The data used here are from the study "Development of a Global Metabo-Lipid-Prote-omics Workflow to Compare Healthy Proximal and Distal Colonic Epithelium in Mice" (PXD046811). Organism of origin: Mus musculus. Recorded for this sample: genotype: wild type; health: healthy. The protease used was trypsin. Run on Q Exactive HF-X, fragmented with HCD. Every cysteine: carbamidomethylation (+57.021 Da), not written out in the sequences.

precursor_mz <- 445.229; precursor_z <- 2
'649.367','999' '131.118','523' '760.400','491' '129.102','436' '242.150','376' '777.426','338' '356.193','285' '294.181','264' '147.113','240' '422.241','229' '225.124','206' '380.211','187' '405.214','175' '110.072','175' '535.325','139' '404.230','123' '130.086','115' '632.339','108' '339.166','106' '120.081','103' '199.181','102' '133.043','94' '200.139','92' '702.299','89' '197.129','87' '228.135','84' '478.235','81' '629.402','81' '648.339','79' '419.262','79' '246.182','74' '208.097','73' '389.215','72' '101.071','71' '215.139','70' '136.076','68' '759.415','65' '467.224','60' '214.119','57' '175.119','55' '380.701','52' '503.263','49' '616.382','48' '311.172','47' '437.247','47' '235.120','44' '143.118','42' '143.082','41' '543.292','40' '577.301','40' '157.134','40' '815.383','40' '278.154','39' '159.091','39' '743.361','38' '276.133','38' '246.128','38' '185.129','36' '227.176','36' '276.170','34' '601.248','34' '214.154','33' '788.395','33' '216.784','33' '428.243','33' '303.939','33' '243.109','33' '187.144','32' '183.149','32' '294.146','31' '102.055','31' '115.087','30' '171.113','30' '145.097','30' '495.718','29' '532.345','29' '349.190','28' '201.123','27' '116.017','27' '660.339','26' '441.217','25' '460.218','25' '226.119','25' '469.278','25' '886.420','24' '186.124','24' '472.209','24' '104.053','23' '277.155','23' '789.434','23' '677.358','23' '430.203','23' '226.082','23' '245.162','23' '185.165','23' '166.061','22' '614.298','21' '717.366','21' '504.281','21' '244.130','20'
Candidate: TVHQYNK [doubtful]
Precursor neutral mass: 888.443 Da
Peak annotations: 147.113 [y1], 788.395 [y6], 201.123 [b2], 743.361 [b6], 129.102 [y1-H2O], 130.086 [y1-NH3], 244.130 [y2-NH3], 101.071 [Q immonium], 110.072 [H immonium], 136.076 [Y immonium]